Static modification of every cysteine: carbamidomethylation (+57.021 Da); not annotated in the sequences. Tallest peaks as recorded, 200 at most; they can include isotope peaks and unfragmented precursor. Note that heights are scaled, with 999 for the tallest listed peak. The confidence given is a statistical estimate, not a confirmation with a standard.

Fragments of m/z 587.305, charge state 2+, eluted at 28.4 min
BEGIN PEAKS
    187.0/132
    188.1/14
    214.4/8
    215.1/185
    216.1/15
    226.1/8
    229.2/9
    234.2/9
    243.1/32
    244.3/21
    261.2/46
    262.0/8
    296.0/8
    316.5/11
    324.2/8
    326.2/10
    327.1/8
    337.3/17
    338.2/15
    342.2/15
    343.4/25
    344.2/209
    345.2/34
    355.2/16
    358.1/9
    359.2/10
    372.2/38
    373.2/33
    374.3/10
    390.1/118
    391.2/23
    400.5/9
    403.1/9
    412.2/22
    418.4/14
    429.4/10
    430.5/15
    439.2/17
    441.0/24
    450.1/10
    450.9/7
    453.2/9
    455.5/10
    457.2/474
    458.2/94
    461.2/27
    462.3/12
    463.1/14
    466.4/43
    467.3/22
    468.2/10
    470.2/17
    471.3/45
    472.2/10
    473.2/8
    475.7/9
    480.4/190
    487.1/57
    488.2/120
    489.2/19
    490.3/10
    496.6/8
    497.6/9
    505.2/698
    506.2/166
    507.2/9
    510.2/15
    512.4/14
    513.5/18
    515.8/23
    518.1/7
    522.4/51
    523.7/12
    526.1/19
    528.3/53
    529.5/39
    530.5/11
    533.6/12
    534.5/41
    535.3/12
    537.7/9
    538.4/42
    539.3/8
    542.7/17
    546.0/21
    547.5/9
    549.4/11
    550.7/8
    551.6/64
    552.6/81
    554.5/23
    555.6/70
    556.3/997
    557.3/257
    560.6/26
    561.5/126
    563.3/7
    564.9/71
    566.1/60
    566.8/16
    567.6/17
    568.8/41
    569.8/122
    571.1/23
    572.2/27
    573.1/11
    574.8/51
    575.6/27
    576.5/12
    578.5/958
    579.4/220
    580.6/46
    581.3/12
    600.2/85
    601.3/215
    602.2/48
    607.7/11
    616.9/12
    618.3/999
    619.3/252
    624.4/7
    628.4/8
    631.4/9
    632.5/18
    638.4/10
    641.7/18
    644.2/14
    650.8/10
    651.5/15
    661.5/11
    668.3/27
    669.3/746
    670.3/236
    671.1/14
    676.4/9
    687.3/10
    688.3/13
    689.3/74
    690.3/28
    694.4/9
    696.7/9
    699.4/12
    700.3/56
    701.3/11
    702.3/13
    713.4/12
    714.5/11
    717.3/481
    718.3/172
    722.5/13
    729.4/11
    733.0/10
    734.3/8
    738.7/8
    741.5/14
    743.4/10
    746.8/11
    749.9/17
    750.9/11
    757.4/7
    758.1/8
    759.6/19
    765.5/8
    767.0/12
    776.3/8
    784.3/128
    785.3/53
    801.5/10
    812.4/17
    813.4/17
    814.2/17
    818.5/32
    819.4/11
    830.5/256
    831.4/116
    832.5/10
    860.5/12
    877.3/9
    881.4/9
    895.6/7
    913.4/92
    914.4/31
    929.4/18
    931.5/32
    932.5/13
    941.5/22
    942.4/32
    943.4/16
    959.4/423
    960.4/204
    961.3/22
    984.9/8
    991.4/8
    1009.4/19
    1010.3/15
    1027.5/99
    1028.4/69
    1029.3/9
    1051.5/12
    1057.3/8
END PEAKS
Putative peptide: DVELVLDENK
Assignment confidence: 0.99
Runners-up: none
Mods: none
Chemical formula: C50H84N12O20
Explained intensity: 75%
Bonds covered: 8 of 9
Order taken from the database: D1-V2
Marked peaks: 187.0: a2, 215.1: b2, 243.1: y2-18, 261.2: y2, 344.2: b3, 372.2: y3-18, 390.1: y3, 391.2: y3 13C, 457.2: b4, 458.2: b4 13C, 480.4: y8^2, 487.1: y4-18, 488.2: y4-17, 489.2: y4-17 13C, 505.2: y4, 506.2: y4 13C, 528.3: a5, 556.3: b5, 557.3: b5 13C, 578.5: p-18^2, 600.2: y5-18, 601.3: y5-17, 602.2: y5-17 13C, 618.3: y5, 619.3: y5 13C, 669.3: b6, 670.3: b6 13C, 700.3: y6-17, 701.3: y6-17 13C, 717.3: y6, 718.3: y6 13C, 784.3: b7, 785.3: b7 13C, 830.5: y7, 831.4: y7 13C, 913.4: b8, 914.4: b8 13C, 941.5: y8-18, 959.4: y8, 960.4: y8 13C, 1027.5: b9, 1028.4: b9 13C

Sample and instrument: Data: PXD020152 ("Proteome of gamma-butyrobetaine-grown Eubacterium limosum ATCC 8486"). Sample source (organism): Eubacterium limosum. The protease used was trypsin. Tandem mass spectra were obtained on Orbitrap Fusion. Fragment masses are of low resolution, good to about 0.5 m/z.